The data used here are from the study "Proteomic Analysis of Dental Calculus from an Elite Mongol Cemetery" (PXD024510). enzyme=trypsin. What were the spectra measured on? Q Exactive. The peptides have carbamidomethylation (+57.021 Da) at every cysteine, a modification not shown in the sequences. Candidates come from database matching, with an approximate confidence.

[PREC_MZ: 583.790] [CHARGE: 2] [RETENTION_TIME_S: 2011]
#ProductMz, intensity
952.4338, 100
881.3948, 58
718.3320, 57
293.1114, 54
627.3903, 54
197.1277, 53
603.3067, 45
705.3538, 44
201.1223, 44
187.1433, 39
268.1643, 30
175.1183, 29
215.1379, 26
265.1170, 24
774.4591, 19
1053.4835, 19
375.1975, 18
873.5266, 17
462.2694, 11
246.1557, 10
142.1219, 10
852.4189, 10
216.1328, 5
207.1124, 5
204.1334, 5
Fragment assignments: 175.1183: y1 +R; 246.1557: y2 +A; 375.1975: y3 +E; 603.3067: y5 +LD; 718.3320: y6 +D; 881.3948: y7 +Y; 952.4338: y8 +A; 1053.4835: y9 +T; 215.1379: b2 +LT; 197.1277: b2-H2O; 268.1643: b3-H2O; 187.1433: a2
Putative peptide: LTAYDLDEAR (very strong)
Modified residues: none; Formula: C50H79N13O19; Calculated mass: 1165.5615 Da; Intensity explained: 62%; Measured neutral mass: 1165.565 Da